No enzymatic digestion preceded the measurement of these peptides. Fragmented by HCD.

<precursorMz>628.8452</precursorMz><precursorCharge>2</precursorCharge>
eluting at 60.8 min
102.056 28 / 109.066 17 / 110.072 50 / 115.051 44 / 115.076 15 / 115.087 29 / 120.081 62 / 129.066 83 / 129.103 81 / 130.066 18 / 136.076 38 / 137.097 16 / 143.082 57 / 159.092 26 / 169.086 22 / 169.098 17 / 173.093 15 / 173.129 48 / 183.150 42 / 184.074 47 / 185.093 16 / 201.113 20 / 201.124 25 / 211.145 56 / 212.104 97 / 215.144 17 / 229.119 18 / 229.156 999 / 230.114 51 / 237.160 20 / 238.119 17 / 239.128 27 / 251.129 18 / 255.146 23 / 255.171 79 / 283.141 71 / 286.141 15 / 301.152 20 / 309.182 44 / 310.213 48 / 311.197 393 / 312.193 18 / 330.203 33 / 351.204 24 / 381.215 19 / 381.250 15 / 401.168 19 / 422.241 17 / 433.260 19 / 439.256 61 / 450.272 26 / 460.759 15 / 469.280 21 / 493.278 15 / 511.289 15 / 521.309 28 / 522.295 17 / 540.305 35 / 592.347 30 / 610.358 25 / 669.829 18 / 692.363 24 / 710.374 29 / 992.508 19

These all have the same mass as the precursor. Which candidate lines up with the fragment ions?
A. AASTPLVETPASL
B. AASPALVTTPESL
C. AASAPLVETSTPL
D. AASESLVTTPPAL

AASAPLVETSTPL, candidate C. Matched ions (b and y): 2 for A, 4 for B, 7 for C and 2 for D.

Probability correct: 0.99
What each peak is: 102.06 [E immonium]; 115.09 [a2]; 143.08 [b2]; 169.10 [internal AP]; 201.12 [internal VE-CO]; 211.15 [y2-H2O]; 212.10 [b3-H2O]; 229.12 [internal VE]; 229.16 [y2]; 230.11 [b3]; 283.14 [b4-H2O]; 286.14 [internal STP]; 301.15 [b4]; 310.21 [internal PLV]; 312.19 [y3-H2O]; 330.20 [y3]; 381.25 [internal APLV]; 439.26 [internal PLVE]; 493.28 [b6-H2O]; 511.29 [b6]; 540.31 [internal PLVET]; 592.35 [b7-H2O]; 610.36 [b7]